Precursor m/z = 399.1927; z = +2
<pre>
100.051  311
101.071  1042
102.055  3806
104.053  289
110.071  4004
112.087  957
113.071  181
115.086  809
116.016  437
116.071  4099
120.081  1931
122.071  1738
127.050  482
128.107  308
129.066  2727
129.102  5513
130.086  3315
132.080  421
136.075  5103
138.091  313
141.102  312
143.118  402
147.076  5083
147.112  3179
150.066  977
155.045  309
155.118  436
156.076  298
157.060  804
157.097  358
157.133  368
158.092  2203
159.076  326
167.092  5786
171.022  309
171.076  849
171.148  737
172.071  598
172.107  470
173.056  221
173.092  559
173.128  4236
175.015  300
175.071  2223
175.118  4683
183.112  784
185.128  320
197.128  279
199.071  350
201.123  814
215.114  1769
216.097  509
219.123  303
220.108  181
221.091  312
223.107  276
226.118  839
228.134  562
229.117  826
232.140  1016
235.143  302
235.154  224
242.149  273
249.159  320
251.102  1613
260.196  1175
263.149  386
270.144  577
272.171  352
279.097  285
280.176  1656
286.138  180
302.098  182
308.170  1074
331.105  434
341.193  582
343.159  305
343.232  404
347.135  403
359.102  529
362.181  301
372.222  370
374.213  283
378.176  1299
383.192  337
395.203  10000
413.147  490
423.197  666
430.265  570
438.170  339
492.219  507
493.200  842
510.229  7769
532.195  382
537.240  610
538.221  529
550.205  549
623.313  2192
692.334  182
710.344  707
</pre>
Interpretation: SSIDYGR 0.99
Molecular formula: C33H52N10O13
Monoisotopic mass: 796.3715 Da
Error: -0.9 ppm
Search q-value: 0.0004
Organism: Rattus norvegicus
Measured neutral mass: 796.371 Da
Peaks accounted for: 395.203 is y3, 510.229 is y4, 136.075 is imm(Y), 147.076 is a2, 175.118 is y1, 175.071 is b2, 158.092 is y1-NH3, 623.313 is y5, 215.114 is y2-NH3, 378.176 is y3-NH3, 232.140 is y2, 112.087 is imm(R-NH3), 493.200 is y4-NH3, 157.060 is b2-H2O, 710.344 is y6, 270.144 is b3-H2O, 492.219 is y4-H2O, 692.334 is y6-H2O

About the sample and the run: Taxon: Rattus norvegicus. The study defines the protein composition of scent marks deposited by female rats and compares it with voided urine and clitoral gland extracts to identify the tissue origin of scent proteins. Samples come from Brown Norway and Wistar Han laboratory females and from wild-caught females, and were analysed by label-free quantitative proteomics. Sample conditions: method: nanoLC-MS/MS, data-dependent acquisition, label-free. Digestion of the proteins employed trypsin.